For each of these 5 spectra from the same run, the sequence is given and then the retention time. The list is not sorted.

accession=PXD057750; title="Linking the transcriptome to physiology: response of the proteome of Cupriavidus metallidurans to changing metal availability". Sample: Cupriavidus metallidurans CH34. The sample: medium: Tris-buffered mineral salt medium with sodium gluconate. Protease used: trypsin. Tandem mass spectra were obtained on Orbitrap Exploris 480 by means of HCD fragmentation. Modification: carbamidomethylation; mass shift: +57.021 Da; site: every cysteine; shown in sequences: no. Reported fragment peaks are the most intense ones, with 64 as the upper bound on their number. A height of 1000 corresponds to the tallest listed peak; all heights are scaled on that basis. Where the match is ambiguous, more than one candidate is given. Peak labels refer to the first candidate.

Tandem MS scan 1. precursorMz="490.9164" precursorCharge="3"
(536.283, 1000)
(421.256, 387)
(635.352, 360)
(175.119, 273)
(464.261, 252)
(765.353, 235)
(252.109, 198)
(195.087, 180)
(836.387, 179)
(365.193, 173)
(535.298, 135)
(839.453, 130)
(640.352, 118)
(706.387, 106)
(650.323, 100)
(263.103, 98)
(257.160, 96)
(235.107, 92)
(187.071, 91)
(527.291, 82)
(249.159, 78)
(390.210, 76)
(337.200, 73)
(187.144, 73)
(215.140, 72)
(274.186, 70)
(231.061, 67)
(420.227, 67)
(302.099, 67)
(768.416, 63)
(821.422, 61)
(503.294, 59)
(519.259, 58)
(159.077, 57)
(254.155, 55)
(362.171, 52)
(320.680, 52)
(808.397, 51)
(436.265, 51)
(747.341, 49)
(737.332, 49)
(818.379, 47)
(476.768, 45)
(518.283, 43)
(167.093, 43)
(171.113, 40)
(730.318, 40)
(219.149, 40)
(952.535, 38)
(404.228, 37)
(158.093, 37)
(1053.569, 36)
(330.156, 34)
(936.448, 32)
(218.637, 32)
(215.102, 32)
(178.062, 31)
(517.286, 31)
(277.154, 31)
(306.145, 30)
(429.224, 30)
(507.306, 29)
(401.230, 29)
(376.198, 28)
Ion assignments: 175.119 [y1], 274.186 [y2], 421.256 [y3], 536.283 [y4], 635.352 [y5], 706.387 [y6], 821.422 [y7], 936.448 [y8], 195.087 [b2], 252.109 [b3], 365.193 [b4], 464.261 [b5], 535.298 [b6], 650.323 [b7], 765.353 [b8], 836.387 [b9], 158.093 [y1-NH3], 257.160 [y2-NH3], 404.228 [y3-NH3], 519.259 [y4-NH3], 517.286 [b6-H2O], 747.341 [b8-H2O], 818.379 [b9-H2O], 167.093 [a2], 337.200 [a4], 436.265 [a5], 507.306 [a6], 808.397 [a9], 159.077 [int AD-CO], 171.113 [int GL], 187.071 [int AD], 215.102 [int VD], 231.061 [int DD], 235.107 [int DF-CO], 263.103 [int DF], 302.099 [int ADD], 362.171 [int VDF]
First choice: GHGLVADDAVDFVR (very strong)
Further peaks fit a co-eluting peptide: AAYLTLAQHLSGAR [z=3] - 306.145 [b3], 390.210 [y4], 503.294 [y5], 640.352 [y6], 768.416 [y7], 839.453 [y8], 952.535 [y9]
Recorded at 74.8 min

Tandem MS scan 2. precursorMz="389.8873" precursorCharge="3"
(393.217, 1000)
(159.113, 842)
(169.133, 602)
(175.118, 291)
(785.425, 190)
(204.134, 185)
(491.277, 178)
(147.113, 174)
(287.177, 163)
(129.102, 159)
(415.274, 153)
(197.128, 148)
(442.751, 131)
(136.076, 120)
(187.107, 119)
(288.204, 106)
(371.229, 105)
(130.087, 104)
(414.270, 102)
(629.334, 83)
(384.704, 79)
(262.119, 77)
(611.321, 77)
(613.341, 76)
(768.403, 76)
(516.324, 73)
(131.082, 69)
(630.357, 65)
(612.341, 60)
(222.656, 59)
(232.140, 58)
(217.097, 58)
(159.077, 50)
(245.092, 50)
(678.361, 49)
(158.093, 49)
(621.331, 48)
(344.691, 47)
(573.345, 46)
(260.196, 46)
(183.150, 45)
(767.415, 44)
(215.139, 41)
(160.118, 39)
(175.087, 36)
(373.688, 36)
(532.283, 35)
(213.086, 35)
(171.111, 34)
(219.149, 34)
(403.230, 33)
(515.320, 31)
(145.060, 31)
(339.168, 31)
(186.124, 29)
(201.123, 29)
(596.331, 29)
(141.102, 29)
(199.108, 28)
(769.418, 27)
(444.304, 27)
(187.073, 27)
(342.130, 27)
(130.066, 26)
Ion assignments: 175.118 [y1], 444.304 [y3], 222.656 [y3(2+)], 573.345 [y4], 287.177 [y4(2+)], 344.691 [y5(2+)], 785.425 [y6], 393.217 [y6(2+)], 442.751 [y7(2+)], 491.277 [y8(2+)], 187.107 [b2], 158.093 [y1-NH3], 767.415 [y6-H2O], 768.403 [y6-NH3], 384.704 [y6-NH3(2+)], 159.113 [a2], 169.133 [int VP-CO], 197.128 [int VP], 213.086 [int PD], 342.130 [int PDE]
First choice: SVPVPDEIRR (very strong)
Recorded at 42.2 min

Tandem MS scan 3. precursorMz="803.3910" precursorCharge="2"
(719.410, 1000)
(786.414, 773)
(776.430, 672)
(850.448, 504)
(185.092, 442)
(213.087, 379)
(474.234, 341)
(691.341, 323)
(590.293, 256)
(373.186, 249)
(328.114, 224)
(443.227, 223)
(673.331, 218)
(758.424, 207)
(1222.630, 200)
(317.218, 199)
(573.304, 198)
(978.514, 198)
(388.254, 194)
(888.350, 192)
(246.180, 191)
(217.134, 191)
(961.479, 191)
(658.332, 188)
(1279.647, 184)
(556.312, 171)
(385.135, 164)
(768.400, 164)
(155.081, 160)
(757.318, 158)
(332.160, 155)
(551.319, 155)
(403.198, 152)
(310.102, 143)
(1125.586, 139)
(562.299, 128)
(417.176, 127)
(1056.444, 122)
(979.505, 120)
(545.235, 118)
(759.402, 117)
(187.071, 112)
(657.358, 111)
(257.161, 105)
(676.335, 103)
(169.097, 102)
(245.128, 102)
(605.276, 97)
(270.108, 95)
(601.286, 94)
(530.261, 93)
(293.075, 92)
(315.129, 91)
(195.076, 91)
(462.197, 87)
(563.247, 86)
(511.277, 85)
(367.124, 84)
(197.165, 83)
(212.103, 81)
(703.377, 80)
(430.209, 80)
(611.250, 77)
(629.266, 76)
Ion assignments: 246.180 [y2], 317.218 [y3], 388.254 [y4], 551.319 [y5], 719.410 [y7], 850.448 [y8], 978.514 [y9], 1125.586 [y10], 1222.630 [y11], 1279.647 [y12], 213.087 [b2], 961.479 [y9-NH3], 195.076 [b2-H2O], 310.102 [b3-NH3], 367.124 [b4-NH3], 611.250 [b6-NH3], 185.092 [a2], 332.160 [int PAY], 373.186 [int PFQ], 403.198 [int PAYA], 430.209 [int GPFQ], 474.234 [int PAYAA], 573.304 [int PAYAAV]
First choice: DPNGPFQMPAYAAVK (very strong)
Recorded at 94.6 min

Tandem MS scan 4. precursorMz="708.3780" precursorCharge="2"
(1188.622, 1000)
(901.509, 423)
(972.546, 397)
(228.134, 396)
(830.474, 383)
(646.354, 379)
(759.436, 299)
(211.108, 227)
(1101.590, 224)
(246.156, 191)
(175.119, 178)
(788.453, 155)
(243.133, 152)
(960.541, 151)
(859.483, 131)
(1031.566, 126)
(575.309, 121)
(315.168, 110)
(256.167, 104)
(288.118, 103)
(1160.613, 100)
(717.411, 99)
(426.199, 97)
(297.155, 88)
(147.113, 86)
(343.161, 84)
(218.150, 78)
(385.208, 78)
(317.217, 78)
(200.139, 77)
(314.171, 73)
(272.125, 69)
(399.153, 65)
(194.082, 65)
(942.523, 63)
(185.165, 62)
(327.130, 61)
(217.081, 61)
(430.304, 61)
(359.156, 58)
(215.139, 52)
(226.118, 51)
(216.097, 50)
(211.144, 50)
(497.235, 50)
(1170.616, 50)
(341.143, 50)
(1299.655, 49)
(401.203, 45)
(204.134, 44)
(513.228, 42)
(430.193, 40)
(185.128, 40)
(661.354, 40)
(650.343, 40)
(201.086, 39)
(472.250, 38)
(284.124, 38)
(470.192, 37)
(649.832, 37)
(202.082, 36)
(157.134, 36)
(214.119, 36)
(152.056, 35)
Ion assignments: 175.119 [y1], 246.156 [y2], 575.309 [y5], 646.354 [y6], 759.436 [y7], 830.474 [y8], 901.509 [y9], 972.546 [y10], 1101.590 [y11], 1188.622 [y12], 228.134 [b2], 315.168 [b3], 1299.655 [y13-NH3], 649.832 [y13-H2O(2+)], 211.108 [b2-NH3], 297.155 [b3-H2O], 426.199 [b4-H2O], 497.235 [b5-H2O], 200.139 [a2], 157.134 [int AI-CO], 185.128 [int AI], 201.086 [int EA], 214.119 [int AAA], 215.139 [int LE-CO], 216.097 [int QS], 217.081 [int SE], 243.133 [int LE], 272.125 [int EAA], 288.118 [int SEA], 314.171 [int LEA], 343.161 [int EAAA], 359.156 [int SEAA], 401.203 [int ASLE]
First choice: VQSEAAAIASLEAR (very strong)
Further peaks fit a co-eluting peptide: AAIEATAAASEIVAK [z=2] - 147.113 [y1], 218.150 [y2], 256.167 [b3], 317.217 [y3], 385.208 [b4], 430.304 [y4], 717.411 [y7], 788.453 [y8], 859.483 [y9], 960.541 [y10], 1031.566 [y11], 1160.613 [y12]
Recorded at 70.6 min

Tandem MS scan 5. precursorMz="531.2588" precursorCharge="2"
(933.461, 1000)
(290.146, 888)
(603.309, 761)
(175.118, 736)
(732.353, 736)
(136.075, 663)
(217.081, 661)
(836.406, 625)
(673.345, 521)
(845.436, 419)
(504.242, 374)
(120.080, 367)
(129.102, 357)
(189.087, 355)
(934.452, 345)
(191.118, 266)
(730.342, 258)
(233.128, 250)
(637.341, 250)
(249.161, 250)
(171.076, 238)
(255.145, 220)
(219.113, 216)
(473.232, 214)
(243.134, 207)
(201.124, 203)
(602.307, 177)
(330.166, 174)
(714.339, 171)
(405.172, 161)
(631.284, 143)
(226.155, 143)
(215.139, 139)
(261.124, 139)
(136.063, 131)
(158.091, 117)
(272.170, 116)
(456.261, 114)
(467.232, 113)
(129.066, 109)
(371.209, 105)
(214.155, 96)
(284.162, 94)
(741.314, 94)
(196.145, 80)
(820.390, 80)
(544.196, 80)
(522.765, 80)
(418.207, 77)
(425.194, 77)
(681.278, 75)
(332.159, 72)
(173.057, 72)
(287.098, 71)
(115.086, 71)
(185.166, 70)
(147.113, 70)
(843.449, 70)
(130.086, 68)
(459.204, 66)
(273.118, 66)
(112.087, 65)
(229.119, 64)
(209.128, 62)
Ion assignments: 175.118 [y1], 290.146 [y2], 405.172 [y3], 504.242 [y4], 603.309 [y5], 732.353 [y6], 845.436 [y7], 217.081 [b2], 330.166 [b3], 459.204 [b4], 158.091 [y1-NH3], 273.118 [y2-NH3], 714.339 [y6-H2O], 189.087 [a2], 112.087 [Imm-R-NH3]
First choice: TDLEVVDDR (very strong)
Recorded at 41.4 min